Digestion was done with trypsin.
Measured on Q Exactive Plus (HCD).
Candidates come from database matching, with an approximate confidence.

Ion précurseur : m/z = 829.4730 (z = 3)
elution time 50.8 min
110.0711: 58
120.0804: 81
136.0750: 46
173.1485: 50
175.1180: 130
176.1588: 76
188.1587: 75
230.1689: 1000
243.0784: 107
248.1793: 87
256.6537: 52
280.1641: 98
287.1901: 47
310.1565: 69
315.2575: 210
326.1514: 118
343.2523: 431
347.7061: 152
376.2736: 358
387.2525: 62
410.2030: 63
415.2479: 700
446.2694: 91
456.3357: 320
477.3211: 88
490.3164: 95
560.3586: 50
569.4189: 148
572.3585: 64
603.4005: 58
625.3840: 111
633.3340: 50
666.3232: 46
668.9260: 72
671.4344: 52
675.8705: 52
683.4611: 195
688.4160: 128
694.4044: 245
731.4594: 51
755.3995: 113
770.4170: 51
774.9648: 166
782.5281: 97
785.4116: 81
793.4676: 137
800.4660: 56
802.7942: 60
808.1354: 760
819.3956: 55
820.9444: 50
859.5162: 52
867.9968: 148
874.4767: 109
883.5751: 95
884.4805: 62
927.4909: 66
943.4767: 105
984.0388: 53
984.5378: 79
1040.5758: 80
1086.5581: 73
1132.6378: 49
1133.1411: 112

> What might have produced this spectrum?
(tmt)-LLLNVTPTVRPDADQM(ox)TK(tmt), probability 0.99

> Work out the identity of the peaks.
230.1689 tag ion; 315.2575 a1; 343.2523 b1; 376.2736 y1; 456.3357 b2; 477.3211 y2; 560.3586 y3-CH4SO; 569.4189 b3; 668.9260 b10^2; 683.4611 b4; 688.4160 y4-CH4SO; 774.9648 b12^2; 782.5281 b5; 808.1354 precursor-CH4SO^3; 867.9968 b14^2; 874.4767 y6-CH4SO; 883.5751 b6; 1086.5581 y8-CH4SO

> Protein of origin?
SCY1-like protein 2 (Scyl2, Q8CFE4), residues 306 to 323.

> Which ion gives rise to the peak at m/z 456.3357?
m/z 456.3357 corresponds to b2, i.e. the first 2 residues (LL), charge 1+.